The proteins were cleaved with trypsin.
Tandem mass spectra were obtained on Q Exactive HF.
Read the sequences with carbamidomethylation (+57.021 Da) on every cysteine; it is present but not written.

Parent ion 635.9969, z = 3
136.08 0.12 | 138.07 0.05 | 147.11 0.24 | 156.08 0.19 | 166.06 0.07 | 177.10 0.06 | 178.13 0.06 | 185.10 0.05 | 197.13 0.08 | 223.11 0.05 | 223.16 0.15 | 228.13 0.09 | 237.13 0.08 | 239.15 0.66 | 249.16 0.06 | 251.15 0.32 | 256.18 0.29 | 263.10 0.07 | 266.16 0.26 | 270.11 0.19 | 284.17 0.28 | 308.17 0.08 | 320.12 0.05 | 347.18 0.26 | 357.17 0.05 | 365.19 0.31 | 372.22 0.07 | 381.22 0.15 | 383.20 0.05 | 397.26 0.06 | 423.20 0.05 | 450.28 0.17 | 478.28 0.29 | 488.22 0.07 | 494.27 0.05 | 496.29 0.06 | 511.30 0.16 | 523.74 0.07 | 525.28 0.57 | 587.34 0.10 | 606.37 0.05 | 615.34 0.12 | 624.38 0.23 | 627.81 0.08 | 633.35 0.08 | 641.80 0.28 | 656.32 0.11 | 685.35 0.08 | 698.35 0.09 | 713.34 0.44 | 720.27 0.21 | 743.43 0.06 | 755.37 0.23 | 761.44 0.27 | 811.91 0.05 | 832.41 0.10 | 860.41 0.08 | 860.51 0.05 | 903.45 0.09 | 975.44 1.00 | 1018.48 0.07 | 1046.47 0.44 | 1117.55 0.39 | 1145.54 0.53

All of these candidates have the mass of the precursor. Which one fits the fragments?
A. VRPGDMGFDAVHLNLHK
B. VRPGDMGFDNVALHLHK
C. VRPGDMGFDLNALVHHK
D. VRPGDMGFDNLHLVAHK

Answer: A, VRPGDMGFDAVHLNLHK. Matches among the b and y ions: 23 for A, 13 for B, 11 for C and 11 for D.

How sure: near certain
Assignments: 147.11 y1, 223.16 HL-28 internal, 228.13 LN internal, 237.13 VH internal, 239.15 b2-17, 251.15 HL internal, 256.18 b2, 263.10 FD internal, 266.16 y2-18, 270.11 PGD internal, 284.17 y2, 308.17 AVH internal, 320.12 GFD internal, 357.17 b7^2+, 365.19 HLN internal, 381.22 y6^2+, 397.26 y3, 423.20 DAVH internal, 478.28 HLNL internal, 488.22 b9^2+, 494.27 y4-17, 511.30 y4, 523.74 b10^2+, 525.28 b5, 624.38 y5, 641.80 b12^2+, 656.32 b6, 685.35 a7, 698.35 b13^2+, 713.34 b7, 755.37 b14^2+, 761.44 y6, 811.91 b15^2+, 832.41 a8, 860.41 b8, 860.51 y7, 975.44 b9, 1018.48 a10, 1046.47 b10, 1117.55 a11, 1145.54 b11